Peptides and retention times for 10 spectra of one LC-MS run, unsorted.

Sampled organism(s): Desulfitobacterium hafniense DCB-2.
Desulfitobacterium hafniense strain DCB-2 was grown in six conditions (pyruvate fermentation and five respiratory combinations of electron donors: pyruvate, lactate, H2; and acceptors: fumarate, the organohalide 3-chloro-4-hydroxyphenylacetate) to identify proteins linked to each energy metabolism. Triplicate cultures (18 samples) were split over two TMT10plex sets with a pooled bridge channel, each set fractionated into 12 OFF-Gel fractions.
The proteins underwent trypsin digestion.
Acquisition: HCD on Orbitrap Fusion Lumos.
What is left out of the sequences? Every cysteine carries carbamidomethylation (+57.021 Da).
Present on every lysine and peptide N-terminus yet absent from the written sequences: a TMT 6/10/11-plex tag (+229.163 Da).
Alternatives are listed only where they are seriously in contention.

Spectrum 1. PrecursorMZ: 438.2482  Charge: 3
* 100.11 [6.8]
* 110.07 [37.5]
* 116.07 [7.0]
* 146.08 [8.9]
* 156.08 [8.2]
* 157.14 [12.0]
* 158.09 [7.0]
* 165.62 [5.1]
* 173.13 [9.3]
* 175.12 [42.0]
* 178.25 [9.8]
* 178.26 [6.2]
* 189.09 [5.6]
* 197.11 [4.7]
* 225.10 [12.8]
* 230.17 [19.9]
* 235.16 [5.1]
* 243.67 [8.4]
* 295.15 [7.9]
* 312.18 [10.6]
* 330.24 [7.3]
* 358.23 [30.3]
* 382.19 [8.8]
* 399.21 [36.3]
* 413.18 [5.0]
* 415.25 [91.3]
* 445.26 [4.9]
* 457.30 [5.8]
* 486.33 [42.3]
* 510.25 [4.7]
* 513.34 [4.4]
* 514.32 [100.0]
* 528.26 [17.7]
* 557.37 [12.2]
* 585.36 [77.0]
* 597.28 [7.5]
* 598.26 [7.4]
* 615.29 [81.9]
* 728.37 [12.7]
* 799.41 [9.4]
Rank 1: QGVAISESHR 99%
Assignments: 110.07 [imm. H] | 158.09 [y1-NH3+] | 175.12 [y1+] | 197.11 [internal SH-CO] | 225.10 [internal SH] | 230.17 [intact tag] | 295.15 [y2-NH3+] | 312.18 [y2+] | 330.24 [a1+] | 358.23 [b1+] | 382.19 [y3-NH3+] | 399.21 [y3+] | 415.25 [b2+] | 486.33 [a3+] | 510.25 [y4-H2O+] | 514.32 [b3+] | 528.26 [y4+] | 557.37 [a4+] | 585.36 [b4+] | 597.28 [y5-H2O+] | 598.26 [y5-NH3+] | 615.29 [y5+] | 728.37 [y6+] | 799.41 [y7+]
tR = 47.9 min

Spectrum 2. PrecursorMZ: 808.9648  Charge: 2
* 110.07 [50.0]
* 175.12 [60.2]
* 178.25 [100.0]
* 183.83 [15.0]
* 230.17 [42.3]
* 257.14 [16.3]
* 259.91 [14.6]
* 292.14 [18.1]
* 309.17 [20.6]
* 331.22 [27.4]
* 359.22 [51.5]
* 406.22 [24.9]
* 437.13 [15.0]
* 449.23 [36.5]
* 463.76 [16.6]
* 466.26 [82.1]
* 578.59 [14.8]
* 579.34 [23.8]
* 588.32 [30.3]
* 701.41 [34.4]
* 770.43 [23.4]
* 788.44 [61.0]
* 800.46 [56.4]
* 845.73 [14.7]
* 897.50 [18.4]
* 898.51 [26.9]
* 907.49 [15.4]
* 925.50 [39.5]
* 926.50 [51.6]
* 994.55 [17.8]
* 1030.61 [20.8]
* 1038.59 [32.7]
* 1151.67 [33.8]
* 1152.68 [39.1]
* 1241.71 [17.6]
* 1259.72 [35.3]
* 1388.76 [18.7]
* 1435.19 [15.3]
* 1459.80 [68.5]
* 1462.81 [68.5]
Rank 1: ETGALSHLLPGHR 99%
Assignments: 110.07 [imm. H] | 175.12 [y1+] | 230.17 [intact tag] | 292.14 [internal PGH] | 331.22 [a1+] | 359.22 [b1+] | 449.23 [y4-NH3+] | 466.26 [y4+] | 579.34 [y5+] | 588.32 [b4+] | 701.41 [b5+] | 770.43 [b6-H2O+] | 788.44 [b6+] | 897.50 [a7+] | 898.51 [y8-H2O+] | 907.49 [b7-H2O+] | 925.50 [b7+] | 1038.59 [b8+] | 1151.67 [b9+] | 1152.68 [b9+ isotope]
tR = 74.3 min

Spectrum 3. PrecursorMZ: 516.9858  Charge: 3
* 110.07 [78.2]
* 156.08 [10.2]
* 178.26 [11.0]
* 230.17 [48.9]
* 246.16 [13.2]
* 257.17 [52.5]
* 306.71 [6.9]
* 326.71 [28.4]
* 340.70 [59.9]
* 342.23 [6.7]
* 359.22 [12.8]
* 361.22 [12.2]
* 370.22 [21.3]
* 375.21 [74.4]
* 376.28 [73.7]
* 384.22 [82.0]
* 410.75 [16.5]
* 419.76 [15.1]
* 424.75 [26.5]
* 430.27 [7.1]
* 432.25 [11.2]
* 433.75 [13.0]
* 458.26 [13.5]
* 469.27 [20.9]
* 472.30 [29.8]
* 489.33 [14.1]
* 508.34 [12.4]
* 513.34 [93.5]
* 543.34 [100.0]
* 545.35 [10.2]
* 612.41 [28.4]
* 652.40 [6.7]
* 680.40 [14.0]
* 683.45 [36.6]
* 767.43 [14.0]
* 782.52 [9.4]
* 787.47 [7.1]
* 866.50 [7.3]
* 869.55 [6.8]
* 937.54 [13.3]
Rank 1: ELAHSVAVHK 99%
Assignments: 110.07 [imm. H] | 230.17 [intact tag] | 257.17 [y2++] | 306.71 [y3++] | 340.70 [b4++] | 342.23 [y4++] | 359.22 [b1+] | 375.21 [b5-H2O++] | 376.28 [y1+] | 384.22 [b5++] | 424.75 [b6-H2O++] | 433.75 [b6++] | 469.27 [b7++] | 472.30 [b2+] | 513.34 [y2+] | 543.34 [b3+] | 612.41 [y3+] | 652.40 [a4+] | 680.40 [b4+] | 683.45 [y4+] | 767.43 [b5+] | 782.52 [y5+] | 866.50 [b6+] | 869.55 [y6+] | 937.54 [b7+]
tR = 59.7 min

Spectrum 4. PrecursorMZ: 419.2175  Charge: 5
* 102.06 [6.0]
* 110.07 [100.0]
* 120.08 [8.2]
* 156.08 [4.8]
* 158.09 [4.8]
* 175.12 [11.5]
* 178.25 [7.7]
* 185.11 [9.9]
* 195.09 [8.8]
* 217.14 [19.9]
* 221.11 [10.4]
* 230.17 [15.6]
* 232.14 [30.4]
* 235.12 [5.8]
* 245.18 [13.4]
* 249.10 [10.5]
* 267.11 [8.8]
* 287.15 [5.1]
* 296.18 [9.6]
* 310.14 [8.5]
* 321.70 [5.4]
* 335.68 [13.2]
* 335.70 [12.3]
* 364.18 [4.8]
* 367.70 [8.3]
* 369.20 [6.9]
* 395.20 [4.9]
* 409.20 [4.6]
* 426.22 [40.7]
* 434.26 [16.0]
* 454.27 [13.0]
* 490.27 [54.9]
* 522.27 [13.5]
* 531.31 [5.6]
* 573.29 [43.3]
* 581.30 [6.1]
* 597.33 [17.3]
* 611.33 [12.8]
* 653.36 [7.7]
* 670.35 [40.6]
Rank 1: M(ox)SNRPPDIEHPFGHGR 99%
Assignments: 102.06 [imm. E] | 110.07 [imm. H] | 120.08 [imm. F] | 158.09 [y1-NH3+] | 175.12 [y1+] | 185.11 [y3++] | 195.09 [internal GH] | 230.17 [intact tag] | 232.14 [y2+] | 235.12 [internal HP] | 249.10 [internal EH-H2O] | 267.11 [internal EH] | 287.15 [y5++] | 310.14 [internal PPD] | 335.68 [y6++] | 367.70 [b4++] | 369.20 [y3+] | 409.20 [y4-NH3+] | 426.22 [y4+] | 522.27 [b7++] | 573.29 [y5+] | 670.35 [y6+]
tR = 57.3 min

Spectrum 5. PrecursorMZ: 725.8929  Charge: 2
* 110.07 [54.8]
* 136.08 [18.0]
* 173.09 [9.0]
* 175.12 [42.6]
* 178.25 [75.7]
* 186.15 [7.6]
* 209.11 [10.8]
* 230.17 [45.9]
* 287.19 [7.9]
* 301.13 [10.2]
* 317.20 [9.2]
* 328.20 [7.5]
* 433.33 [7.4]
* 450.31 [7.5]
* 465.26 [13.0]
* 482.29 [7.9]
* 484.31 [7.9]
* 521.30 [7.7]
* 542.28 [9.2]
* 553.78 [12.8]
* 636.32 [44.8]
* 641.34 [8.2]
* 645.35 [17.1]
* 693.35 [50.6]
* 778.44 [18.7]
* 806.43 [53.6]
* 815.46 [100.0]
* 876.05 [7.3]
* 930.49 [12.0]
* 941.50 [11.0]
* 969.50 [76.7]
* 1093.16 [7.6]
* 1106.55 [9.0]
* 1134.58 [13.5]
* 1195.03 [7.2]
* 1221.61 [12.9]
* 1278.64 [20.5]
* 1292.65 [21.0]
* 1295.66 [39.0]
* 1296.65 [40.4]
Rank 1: SGFDGIYHAVR 99%
Assignments: 110.07 [imm. H] | 136.08 [imm. Y] | 175.12 [y1+] | 209.11 [internal HA] | 230.17 [intact tag] | 301.13 [internal YH] | 317.20 [b1+] | 328.20 [y3-NH3+] | 465.26 [y4-NH3+] | 482.29 [y4+] | 521.30 [b3+] | 553.78 [b8++] | 636.32 [b4+] | 645.35 [y5+] | 693.35 [b5+] | 778.44 [a6+] | 806.43 [b6+] | 815.46 [y7+] | 930.49 [y8+] | 941.50 [a7+] | 969.50 [b7+] | 1106.55 [b8+] | 1134.58 [y10+]
tR = 74.2 min

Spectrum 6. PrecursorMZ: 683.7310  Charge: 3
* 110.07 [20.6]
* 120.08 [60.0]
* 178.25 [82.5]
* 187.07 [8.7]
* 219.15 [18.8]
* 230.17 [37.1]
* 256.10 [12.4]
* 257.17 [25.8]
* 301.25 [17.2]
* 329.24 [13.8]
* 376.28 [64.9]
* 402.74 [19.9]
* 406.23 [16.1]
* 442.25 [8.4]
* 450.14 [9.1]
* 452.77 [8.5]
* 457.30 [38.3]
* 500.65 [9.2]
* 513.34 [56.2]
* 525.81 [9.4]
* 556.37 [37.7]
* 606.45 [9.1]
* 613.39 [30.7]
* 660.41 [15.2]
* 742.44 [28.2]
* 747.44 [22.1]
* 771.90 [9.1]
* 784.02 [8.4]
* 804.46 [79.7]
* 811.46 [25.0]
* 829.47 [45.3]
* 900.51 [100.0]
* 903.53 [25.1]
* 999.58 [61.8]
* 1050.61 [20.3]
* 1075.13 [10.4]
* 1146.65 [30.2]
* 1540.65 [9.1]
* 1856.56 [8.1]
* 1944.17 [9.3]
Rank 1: VQVGESAVFVGSFHK 99%
Assignments: 110.07 [imm. H] | 120.08 [imm. F] | 187.07 [internal GE] | 230.17 [intact tag] | 257.17 [y2++] | 301.25 [a1+] | 329.24 [b1+] | 376.28 [y1+] | 402.74 [y5++] | 457.30 [b2+] | 513.34 [y2+] | 525.81 [y7++] | 556.37 [b3+] | 613.39 [b4+] | 660.41 [y3+] | 742.44 [b5+] | 747.44 [y4+] | 804.46 [y5+] | 811.46 [b6-H2O+] | 829.47 [b6+] | 900.51 [b7+] | 903.53 [y6+] | 999.58 [b8+] | 1050.61 [y7+] | 1146.65 [b9+]
tR = 92.4 min

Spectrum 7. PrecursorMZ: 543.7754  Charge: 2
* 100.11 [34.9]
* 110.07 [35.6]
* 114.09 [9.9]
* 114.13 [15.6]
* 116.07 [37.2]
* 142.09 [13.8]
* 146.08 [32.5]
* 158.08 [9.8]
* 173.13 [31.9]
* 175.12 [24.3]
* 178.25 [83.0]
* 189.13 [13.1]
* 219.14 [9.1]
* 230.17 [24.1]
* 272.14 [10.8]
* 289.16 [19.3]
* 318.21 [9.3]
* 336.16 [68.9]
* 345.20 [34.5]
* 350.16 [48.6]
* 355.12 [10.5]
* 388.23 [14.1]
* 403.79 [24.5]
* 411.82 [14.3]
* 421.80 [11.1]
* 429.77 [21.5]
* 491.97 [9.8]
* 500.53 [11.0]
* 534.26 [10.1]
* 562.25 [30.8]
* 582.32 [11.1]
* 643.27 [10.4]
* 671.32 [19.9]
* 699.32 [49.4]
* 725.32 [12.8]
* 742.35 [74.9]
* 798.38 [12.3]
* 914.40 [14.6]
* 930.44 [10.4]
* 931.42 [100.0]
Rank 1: DCGHVGGR 99%
Assignments: 110.07 [imm. H] | 175.12 [y1+] | 230.17 [intact tag] | 272.14 [y3-NH3+] | 289.16 [y3+] | 345.20 [b1+] | 350.16 [b4++] | 355.12 [internal CGH] | 388.23 [y4+] | 534.26 [a3+] | 562.25 [b3+] | 582.32 [y6+] | 671.32 [a4+] | 699.32 [b4+] | 725.32 [y7-NH3+] | 742.35 [y7+] | 798.38 [b5+]
tR = 33.6 min

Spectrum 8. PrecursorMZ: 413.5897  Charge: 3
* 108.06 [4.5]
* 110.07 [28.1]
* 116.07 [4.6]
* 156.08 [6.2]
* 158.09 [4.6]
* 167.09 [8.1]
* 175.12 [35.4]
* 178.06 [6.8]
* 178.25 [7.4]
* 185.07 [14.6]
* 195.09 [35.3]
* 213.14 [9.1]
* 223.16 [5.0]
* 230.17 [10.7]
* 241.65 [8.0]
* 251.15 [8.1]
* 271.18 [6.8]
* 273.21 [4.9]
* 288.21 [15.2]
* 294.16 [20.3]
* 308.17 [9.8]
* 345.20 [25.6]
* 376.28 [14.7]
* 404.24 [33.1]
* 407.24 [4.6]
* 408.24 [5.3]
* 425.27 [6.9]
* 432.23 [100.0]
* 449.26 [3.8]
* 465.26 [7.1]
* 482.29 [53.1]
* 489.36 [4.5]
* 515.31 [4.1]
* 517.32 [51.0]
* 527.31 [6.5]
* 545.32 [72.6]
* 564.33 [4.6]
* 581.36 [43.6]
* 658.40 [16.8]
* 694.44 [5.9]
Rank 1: DSIIVGHLR 99%
Assignments: 110.07 [imm. H] | 158.09 [y1-NH3+] | 167.09 [internal GH-CO] | 175.12 [y1+] | 195.09 [internal GH] | 213.14 [y3++] | 223.16 [internal HL-CO] | 230.17 [intact tag] | 241.65 [y4++] | 251.15 [internal HL] | 271.18 [y2-NH3+] | 288.21 [y2+] | 294.16 [internal VGH] | 308.17 [internal GHL] | 345.20 [b1+] | 404.24 [a2+] | 407.24 [internal IVGH] | 408.24 [y3-NH3+] | 425.27 [y3+] | 432.23 [b2+] | 465.26 [y4-NH3+] | 482.29 [y4+] | 517.32 [a3+] | 527.31 [b3-H2O+] | 545.32 [b3+] | 564.33 [y5-NH3+] | 581.36 [y5+] | 658.40 [b4+] | 694.44 [y6+]
tR = 72.3 min

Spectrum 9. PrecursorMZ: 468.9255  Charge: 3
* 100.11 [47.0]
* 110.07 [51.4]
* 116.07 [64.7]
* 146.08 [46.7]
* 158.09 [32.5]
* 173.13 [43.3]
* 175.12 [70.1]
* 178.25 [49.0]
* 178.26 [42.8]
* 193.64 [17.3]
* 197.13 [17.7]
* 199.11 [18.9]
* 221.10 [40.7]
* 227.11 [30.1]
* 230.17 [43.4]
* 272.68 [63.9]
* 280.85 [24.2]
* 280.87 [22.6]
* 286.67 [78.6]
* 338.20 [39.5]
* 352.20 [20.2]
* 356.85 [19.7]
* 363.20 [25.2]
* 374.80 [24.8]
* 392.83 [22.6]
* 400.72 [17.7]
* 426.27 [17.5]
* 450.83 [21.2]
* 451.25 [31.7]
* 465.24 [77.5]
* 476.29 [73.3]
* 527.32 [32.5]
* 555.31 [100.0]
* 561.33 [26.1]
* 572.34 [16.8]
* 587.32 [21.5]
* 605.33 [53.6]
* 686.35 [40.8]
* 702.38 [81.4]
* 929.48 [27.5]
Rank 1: RGEMPELSTR 99%
Assignments: 158.09 [y1-NH3+] | 175.12 [y1+] | 193.64 [b1++] | 199.11 [internal PE-CO] | 227.11 [internal PE] | 230.17 [intact tag] | 286.67 [b3++] | 352.20 [b4++] | 363.20 [y3+] | 400.72 [b5++] | 426.27 [b2-NH3+] | 465.24 [b6++] | 476.29 [y4+] | 555.31 [b3-NH3+] | 572.34 [b3+] | 587.32 [y5-H2O+] | 605.33 [y5+] | 686.35 [b4-NH3+] | 702.38 [y6+] | 929.48 [b6+]
tR = 38.7 min

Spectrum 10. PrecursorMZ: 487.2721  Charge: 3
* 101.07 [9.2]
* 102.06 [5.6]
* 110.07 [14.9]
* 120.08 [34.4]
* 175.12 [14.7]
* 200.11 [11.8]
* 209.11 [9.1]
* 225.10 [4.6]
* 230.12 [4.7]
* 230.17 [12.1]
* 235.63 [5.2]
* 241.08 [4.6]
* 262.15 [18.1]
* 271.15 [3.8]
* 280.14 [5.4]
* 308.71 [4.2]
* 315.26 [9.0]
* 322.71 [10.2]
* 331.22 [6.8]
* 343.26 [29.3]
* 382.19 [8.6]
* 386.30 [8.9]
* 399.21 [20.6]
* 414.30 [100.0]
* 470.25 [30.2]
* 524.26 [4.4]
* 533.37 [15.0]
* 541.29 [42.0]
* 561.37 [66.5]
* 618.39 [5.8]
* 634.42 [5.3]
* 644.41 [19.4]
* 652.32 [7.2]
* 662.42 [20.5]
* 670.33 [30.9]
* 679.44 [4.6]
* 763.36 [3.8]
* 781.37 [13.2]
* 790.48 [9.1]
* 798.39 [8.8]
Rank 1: LAFTQEAAHSR 99%
Assignments: 101.07 [imm. Q] | 102.06 [imm. E] | 110.07 [imm. H] | 120.08 [imm. F] | 175.12 [y1+] | 200.11 [y3++] | 209.11 [internal AH] | 225.10 [internal HS] | 230.12 [internal TQ] | 230.17 [intact tag] | 235.63 [y4++] | 262.15 [y2+] | 271.15 [y5++] | 280.14 [internal AAH] | 315.26 [a1+] | 343.26 [b1+] | 382.19 [y3-NH3+] | 386.30 [a2+] | 399.21 [y3+] | 414.30 [b2+] | 470.25 [y4+] | 524.26 [y5-NH3+] | 533.37 [a3+] | 541.29 [y5+] | 561.37 [b3+] | 634.42 [a4+] | 644.41 [b4-H2O+] | 652.32 [y6-H2O+] | 662.42 [b4+] | 670.33 [y6+] | 781.37 [y7-NH3+] | 790.48 [b5+] | 798.39 [y7+]
tR = 66.7 min